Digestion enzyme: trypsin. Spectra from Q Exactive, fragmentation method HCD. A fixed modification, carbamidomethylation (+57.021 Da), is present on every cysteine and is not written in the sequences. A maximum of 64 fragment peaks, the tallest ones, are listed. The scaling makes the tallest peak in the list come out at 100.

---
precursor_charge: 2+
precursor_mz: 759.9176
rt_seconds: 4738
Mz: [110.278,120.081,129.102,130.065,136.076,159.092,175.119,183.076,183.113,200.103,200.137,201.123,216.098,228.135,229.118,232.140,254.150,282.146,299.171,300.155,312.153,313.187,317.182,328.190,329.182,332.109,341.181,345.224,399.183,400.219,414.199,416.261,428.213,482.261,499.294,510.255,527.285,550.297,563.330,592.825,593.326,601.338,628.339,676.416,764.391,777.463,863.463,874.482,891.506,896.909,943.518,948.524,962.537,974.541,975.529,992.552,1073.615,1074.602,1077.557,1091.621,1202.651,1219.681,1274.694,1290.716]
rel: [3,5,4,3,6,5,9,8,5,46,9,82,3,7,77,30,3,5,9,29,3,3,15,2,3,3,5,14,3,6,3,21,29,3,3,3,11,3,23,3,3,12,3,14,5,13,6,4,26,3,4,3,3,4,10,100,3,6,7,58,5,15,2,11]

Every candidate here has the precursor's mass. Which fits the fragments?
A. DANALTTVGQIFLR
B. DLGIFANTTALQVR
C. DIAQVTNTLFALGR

Option C. Matching the b and y ions to the spectrum gives 2 for A, 3 for B and 16 for C.

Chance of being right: 99%
Interpreted peaks:
| m/z | ion |
|---|---|
| 120.08 | imm F |
| 175.12 | y1 |
| 200.10 | int(AQ) |
| 201.12 | a2 |
| 216.10 | int(TN) |
| 228.14 | int(QV) |
| 229.12 | b2 |
| 232.14 | y2 |
| 282.15 | b3-H2O |
| 299.17 | int(AQV) |
| 300.16 | b3 |
| 313.19 | int(IAQ) |
| 329.18 | int(QVT) |
| 345.22 | y3 |
| 400.22 | a4 |
| 416.26 | y4 |
| 428.21 | b4 |
| 510.26 | b5-NH3 |
| 527.29 | b5 |
| 563.33 | y5 |
| 601.34 | y11-H2O^2+ |
| 676.42 | y6 |
| 777.46 | y7 |
| 874.48 | y8-NH3 |
| 891.51 | y8 |
| 974.54 | y9-H2O |
| 975.53 | y9-NH3 |
| 992.55 | y9 |
| 1073.62 | y10-H2O |
| 1074.60 | y10-NH3 |
| 1091.62 | y10 |
| 1202.65 | y11-NH3 |
| 1219.68 | y11 |
| 1290.72 | y12 |